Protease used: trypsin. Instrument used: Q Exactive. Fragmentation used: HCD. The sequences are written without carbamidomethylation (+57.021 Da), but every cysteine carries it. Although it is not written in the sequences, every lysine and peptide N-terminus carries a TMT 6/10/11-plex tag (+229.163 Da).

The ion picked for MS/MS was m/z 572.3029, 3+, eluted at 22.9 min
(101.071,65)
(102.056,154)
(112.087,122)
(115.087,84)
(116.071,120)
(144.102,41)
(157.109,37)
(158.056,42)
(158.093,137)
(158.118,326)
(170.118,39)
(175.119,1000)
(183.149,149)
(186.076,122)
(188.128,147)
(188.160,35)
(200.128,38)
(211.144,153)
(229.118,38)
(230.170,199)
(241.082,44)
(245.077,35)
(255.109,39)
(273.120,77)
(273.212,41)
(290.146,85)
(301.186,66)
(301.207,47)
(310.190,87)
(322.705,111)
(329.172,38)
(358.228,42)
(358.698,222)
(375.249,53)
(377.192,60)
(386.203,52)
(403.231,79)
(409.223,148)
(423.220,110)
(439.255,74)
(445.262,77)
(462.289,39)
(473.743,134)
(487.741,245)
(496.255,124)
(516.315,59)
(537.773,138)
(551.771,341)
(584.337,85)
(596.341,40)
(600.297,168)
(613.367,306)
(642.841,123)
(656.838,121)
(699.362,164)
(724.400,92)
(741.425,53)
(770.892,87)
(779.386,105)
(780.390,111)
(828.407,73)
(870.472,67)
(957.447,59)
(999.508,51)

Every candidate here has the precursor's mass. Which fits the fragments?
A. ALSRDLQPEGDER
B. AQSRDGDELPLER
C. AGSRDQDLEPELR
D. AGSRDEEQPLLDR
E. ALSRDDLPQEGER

Answer: D
How many b and y ions does each candidate match? 3 for A, 4 for B, 8 for C, 19 for D and 4 for E.

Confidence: secure, 99%
Assignments:
101.071,imm. Q
102.056,imm. E
112.087,imm. R-NH3
157.109,y1-H2O
158.093,y1-NH3
175.119,y1
183.149,int(PL-CO)
211.144,int(PL)
229.118,int(LD)
230.170,whole tag
245.077,int(DE)
273.120,y2-NH3
273.212,a1
290.146,y2
301.186,b4++
301.207,b1
358.228,b2
358.698,b5++
386.203,y3-NH3
403.231,y3
423.220,b6++
439.255,int(PLLD)
445.262,b3
487.741,b7++
516.315,y4
551.771,b8++
584.337,b4-NH3
596.341,y5-NH3
600.297,b9++
613.367,y5
656.838,b10++
699.362,b5-NH3
724.400,y6-NH3
741.425,y6
770.892,b12++
828.407,b6-NH3
870.472,y7
957.447,b7-NH3
999.508,y8